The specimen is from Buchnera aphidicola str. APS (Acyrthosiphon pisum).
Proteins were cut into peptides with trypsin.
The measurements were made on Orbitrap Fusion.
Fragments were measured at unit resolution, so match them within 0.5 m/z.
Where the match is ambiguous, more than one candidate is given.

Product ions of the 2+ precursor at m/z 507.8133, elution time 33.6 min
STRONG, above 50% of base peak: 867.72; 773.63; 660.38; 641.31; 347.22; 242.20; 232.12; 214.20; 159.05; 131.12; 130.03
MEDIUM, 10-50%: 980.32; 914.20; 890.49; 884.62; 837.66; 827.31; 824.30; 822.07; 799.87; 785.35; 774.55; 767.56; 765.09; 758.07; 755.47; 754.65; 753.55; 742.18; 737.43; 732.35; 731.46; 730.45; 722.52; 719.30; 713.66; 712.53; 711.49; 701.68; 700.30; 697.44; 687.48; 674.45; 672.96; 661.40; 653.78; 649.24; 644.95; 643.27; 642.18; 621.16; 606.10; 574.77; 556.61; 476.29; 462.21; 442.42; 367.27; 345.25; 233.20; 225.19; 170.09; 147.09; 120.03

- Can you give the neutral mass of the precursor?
  From (m/z − 1.00728) × 2 we get 1013.612 Da.

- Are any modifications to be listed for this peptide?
  No modifications to list.

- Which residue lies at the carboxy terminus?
  Lysine (K)

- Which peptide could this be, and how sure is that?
  LQIALSLEK - very high, 98%

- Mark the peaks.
  y1 at 147.09, a2 at 214.20, b2-NH3 at 225.19, b2 at 242.20, y4 at 476.29, y6 at 660.38, y6 M+1 at 661.40, b7-NH3 at 722.52, y7 at 773.63, y7 M+1 at 774.55

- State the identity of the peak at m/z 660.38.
  It is y6 at m/z 660.38: the last 6 residues (ALSLEK), charge 1+.

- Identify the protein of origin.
  2-isopropylmalate synthase (leuA, Q9ZEY8), residues 29 to 37.

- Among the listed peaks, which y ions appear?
  y1, y4, y6 and y7.

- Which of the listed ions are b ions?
  b2.